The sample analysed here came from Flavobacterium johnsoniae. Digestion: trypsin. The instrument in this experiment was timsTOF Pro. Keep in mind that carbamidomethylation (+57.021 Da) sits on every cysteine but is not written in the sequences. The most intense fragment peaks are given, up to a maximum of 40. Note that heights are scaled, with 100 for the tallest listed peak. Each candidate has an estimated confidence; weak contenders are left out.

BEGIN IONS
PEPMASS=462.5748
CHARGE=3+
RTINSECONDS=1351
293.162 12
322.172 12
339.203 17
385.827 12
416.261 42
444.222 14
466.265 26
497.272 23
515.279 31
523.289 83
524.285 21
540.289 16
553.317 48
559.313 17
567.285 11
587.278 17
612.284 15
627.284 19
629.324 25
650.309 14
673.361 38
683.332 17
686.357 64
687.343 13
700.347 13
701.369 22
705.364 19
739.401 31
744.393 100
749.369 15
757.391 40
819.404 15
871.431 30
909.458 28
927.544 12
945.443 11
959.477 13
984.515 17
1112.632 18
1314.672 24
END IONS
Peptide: ASDKINAYGTFAK
Probability: 0.99
Other possibilities: none
Modified residues: none
Molecular formula: C62H96N16O20
Monoisotopic mass: 1384.6987 Da
Bond coverage: 8 of 12
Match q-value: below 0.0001
Protein: Iron complex outermembrane recepter protein (SAMN05444388_113106, A0A1M5UDH3)
Location: 581-593
Taxon: Flavobacterium johnsoniae
Order not shown by the fragments: S2-D3, T10-K13
Assigned peaks:
- 523.289: y5
- 686.357: y6
- 757.391: y7
- 515.279: b5
- 871.431: y8
- 466.265: y4
- 629.324: b6
- 1314.672: y12
- 497.272: b5-H2O
- 1112.632: y10
- 683.332: b7-NH3
- 984.515: y9